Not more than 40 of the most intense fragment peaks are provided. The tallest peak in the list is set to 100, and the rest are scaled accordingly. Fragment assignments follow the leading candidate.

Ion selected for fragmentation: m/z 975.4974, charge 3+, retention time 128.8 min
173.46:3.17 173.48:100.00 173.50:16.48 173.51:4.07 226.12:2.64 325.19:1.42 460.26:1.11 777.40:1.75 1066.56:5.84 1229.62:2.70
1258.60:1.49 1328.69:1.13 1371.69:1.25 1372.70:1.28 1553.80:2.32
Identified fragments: 1066.56 -> y9, 1229.62 -> y10 +Y, 1328.69 -> y11 +V, 1553.80 -> y13 +PQ, 777.40 -> y13^2+, 1258.60 -> b11, 1371.69 -> b12 +L, 1372.70 -> b12 iso1
Call: TVLELM(diox)NPEAQLPQVYPFAAELYQK
Probability: 35%
Neutral mass: 2923.470 Da

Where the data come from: Sample source (organism): Sus scrofa. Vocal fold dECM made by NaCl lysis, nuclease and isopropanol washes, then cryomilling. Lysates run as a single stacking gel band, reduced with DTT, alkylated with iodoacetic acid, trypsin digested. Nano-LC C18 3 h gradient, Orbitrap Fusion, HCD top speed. The digest was prepared with trypsin. Source instrument: Orbitrap Fusion.